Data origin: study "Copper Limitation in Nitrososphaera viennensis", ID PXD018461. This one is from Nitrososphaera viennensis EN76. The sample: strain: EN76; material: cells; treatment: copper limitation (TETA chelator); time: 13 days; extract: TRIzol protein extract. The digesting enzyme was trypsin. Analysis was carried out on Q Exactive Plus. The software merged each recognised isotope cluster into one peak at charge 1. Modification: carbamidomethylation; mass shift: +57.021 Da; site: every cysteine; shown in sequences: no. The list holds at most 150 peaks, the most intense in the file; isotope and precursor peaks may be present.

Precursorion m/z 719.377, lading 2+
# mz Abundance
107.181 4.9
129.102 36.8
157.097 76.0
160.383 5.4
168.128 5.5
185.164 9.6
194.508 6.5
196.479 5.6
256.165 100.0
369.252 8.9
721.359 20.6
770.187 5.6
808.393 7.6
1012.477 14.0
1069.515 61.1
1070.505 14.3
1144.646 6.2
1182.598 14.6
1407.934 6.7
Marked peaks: y6 at 721.359, y7 at 808.393, y9 at 1012.477, y10 at 1069.515, y11 at 1182.598, b1 at 157.097, b2 at 256.165, b3 at 369.252, a1 at 129.102
Possible identities:
1. [Carbamyl]-IVLGGFSPNTFSR (highly likely)
PTMs: carbamylation on the N-terminus
Elemental formula: C65H100N18O19
Monoisotopic mass: 1436.7412 Da
Matched intensity: 83%
Protein's organism: Nitrososphaera viennensis
Neutral mass: 1436.739 Da
Stretches of unproven order: G5-F6, P8-R13